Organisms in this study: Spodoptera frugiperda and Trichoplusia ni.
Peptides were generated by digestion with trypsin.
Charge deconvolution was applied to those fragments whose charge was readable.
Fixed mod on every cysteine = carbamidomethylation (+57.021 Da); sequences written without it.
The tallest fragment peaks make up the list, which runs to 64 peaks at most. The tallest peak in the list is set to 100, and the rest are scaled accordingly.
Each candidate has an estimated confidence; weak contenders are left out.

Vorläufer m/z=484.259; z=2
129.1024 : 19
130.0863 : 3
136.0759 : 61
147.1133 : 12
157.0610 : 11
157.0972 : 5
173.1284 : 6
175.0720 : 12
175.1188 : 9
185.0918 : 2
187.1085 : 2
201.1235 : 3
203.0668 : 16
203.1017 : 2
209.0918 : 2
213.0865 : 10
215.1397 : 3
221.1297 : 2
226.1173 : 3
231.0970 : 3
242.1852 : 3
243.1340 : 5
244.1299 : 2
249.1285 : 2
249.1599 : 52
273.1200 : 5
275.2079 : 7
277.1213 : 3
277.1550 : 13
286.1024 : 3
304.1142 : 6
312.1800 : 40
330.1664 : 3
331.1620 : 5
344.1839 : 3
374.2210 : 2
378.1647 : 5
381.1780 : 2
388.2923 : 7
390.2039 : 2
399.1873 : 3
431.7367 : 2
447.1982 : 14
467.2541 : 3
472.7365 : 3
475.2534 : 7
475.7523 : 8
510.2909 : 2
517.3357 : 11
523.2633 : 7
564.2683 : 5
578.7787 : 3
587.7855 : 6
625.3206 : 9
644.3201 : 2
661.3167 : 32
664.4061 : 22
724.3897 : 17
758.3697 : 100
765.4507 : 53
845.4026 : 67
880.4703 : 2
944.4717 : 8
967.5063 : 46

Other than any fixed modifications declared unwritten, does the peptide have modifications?
None.

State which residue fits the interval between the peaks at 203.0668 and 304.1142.
The two peaks differ by 101.0474; this matches threonine (T), residue mass 101.0477.

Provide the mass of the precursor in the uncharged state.
The calculation (m/z − 1.00728) × 2 returns 966.503 Da.

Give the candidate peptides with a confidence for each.
SDTFELKK - confident

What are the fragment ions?
765.4507 y6+, 967.5063 precursor+, 664.4061 y5+, 129.1024 y1-H2O+, 203.0668 b2+, 147.1133 y1+, 175.0720 a2+, 517.3357 y4+, 475.7523 precursor-H2O++ 13C, 388.2923 y3+, 475.2534 precursor-H2O++, 275.2079 y2+, 304.1142 b3+, 378.1647 internal-TFE, 286.1024 b3-H2O+, 130.0863 y1-NH3+, 374.2210 y6-H2O++, 431.7367 y7-H2O++, 880.4703 y7+, 390.2039 internal-FEL